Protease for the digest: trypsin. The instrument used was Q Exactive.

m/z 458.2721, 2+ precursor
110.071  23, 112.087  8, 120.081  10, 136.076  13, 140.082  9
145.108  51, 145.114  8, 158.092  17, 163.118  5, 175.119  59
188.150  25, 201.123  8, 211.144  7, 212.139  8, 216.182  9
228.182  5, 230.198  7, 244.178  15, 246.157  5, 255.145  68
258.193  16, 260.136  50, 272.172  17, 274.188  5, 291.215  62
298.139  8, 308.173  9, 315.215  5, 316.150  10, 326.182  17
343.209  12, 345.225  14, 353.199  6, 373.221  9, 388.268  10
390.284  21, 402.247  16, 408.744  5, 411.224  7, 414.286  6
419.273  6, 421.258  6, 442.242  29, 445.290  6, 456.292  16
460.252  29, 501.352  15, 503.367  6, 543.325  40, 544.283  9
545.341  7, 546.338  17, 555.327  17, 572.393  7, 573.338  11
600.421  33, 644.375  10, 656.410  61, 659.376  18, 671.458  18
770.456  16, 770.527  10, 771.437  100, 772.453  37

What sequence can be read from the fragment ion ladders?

Converting the precursor at m/z 458.2721 (2+) to neutral mass gives 914.530 Da.

The y series is read from the C-terminus and starts from water plus a proton (19.018):
y1 175.119: +156.101 = R
y2 272.172: +97.053 = P
y3 343.209: +71.037 = A
y4 456.292: +113.083 = L/I
y5 543.325: +87.033 = S
y6 656.410: +113.085 = L/I
Final y -> MH+: 259.13 = D with the terminal +144.10

b-ion series, N-terminus onward, starting at 1.007 (a proton):
b1 260.136: +259.129 = D with the terminal +144.10
b2 373.221: +113.085 = L/I
b3 460.252: +87.031 = S
b4 573.338: +113.086 = L/I
b5 644.375: +71.037 = A
MH+ less water exceeds the last b ion by 253.15, corresponding to a mass that would fit P + R

Assigned peptide [iTRAQ4plex]-DLSIAPR, theoretical mass 914.531 Da. Caveat: nothing in these steps tells L from I.

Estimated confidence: 0.99
Ion assignments:
112.087 → immonium R-NH3
145.108 → intact tag
158.092 → y1-NH3
175.119 → y1
255.145 → y2-NH3
260.136 → b1
272.172 → y2
326.182 → y3-NH3
343.209 → y3
345.225 → a2
373.221 → b2
442.242 → b3-H2O
456.292 → y4
460.252 → b3
543.325 → y5
545.341 → a4
555.327 → b4-H2O
573.338 → b4
644.375 → b5
656.410 → y6